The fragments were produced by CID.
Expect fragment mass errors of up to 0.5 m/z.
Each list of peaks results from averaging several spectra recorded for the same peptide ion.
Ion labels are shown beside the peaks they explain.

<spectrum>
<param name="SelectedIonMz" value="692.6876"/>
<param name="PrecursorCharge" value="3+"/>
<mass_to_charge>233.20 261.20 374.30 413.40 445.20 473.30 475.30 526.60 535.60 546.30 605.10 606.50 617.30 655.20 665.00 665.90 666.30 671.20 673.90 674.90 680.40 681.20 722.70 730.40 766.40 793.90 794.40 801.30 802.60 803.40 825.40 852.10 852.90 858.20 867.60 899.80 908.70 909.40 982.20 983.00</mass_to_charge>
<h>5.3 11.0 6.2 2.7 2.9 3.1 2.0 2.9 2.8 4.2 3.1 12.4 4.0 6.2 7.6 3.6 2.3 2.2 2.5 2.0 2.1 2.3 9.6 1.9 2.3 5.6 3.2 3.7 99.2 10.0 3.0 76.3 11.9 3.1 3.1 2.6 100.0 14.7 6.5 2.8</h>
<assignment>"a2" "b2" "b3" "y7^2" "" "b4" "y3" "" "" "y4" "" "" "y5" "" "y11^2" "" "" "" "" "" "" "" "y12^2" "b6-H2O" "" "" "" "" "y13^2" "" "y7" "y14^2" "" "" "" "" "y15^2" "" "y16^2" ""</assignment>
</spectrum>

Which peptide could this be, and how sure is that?
- IFLVC[Carbamidomethyl]DNYLLHAAAWNR (0.99)

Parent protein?
Eukaryotic translation initiation factor 3 subunit A (tif32, O74760), residues 284 to 300.

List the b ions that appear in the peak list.
b2, b3 and b4.